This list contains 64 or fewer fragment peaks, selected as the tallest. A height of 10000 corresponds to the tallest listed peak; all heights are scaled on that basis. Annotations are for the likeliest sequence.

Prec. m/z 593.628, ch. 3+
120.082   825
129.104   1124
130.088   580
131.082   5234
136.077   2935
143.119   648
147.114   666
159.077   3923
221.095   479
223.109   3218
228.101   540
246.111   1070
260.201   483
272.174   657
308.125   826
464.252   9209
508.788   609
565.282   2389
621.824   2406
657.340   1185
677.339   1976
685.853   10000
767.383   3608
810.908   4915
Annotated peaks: [(120.082, "F immonium"), (131.082, "a(2)"), (136.077, "Y immonium"), (159.077, "b(2)"), (221.095, "int(YG)"), (228.101, "b(3)-H2O"), (246.111, "b(3)"), (272.174, "y(2)"), (308.125, "int(SYG)"), (464.252, "y(7) 2+"), (565.282, "y(9) 2+"), (621.824, "y(10) 2+"), (657.340, "y(11) 2+"), (677.339, "y(12)-NH3 2+"), (685.853, "y(12) 2+"), (767.383, "y(13) 2+"), (810.908, "y(14) 2+")]
Suggested sequence: SASYGALSDHQFSRPR (confidence 0.99)
Modifications: none; Molecular formula: C76H115N25O25; Calculated monoisotopic mass: 1777.8496 Da; Share of listed intensity explained: 88%; Bond coverage: 8 of 15; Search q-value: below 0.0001

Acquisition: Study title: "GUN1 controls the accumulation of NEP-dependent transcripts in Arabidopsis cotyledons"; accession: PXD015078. The origin of the sample is Arabidopsis thaliana. Sample conditions: strain: Col-0; genotype: wild type; material: seedlings (cotyledons); treatment: lincomycin; time: 6 days after sowing; extract: soluble protein fraction. The protease here was trypsin. Note that the instrument was Q Exactive.